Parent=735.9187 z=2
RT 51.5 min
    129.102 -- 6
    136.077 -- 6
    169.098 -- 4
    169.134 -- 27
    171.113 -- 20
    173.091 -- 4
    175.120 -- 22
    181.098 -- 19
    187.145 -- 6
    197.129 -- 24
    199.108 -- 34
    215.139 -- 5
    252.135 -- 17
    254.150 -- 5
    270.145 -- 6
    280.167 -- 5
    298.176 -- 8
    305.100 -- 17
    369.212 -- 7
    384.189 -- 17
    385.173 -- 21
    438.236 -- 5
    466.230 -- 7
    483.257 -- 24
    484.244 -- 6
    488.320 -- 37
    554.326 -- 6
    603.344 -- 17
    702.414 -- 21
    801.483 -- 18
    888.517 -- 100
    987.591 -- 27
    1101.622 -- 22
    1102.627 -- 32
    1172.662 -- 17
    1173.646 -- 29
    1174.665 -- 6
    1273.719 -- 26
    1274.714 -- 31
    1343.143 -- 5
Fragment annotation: 175.120 is y1+ | 488.320 is y4+ | 603.344 is y5+ | 702.414 is y6+ | 801.483 is y7+ | 888.517 is y8+ | 987.591 is y9+ | 1101.622 is y10+ | 1172.662 is y11+ | 1273.719 is y12+ | 197.129 is b2+ | 298.176 is b3+ | 369.212 is b4+ | 483.257 is b5+ | 280.167 is b3-H2O+ | 466.230 is b5-NH3+ | 169.134 is a2+ | 171.113 is int PT-CO | 173.091 is int TA | 181.098 is int PT-H2O | 187.145 is int LT-CO | 199.108 is int PT | 215.139 is int LT | 252.135 is int PTA-H2O | 270.145 is int PTA | 384.189 is int PTAN | 1102.627 is y10+ isotope | 1274.714 is y12+ isotope
Leading candidate: VPTANVSVVDLTVR picked at isotope +1
Confidence: 0.85
Modifications: none | Formula: C64H112N18O21 | Monoisotopic mass: 1468.8249 Da | Explained intensity: 84% | Cleavages seen: 10 of 13 | Order taken from the database: V1-P2, L11-V13

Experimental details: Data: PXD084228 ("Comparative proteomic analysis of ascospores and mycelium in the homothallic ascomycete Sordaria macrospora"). The sample comes from Sordaria macrospora. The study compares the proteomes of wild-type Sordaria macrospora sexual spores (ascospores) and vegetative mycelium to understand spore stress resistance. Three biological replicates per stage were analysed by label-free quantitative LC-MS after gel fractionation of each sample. The sample: genotype: wild type; medium: SWG medium. Protease used: trypsin. Instrument: Q Exactive HF, HCD.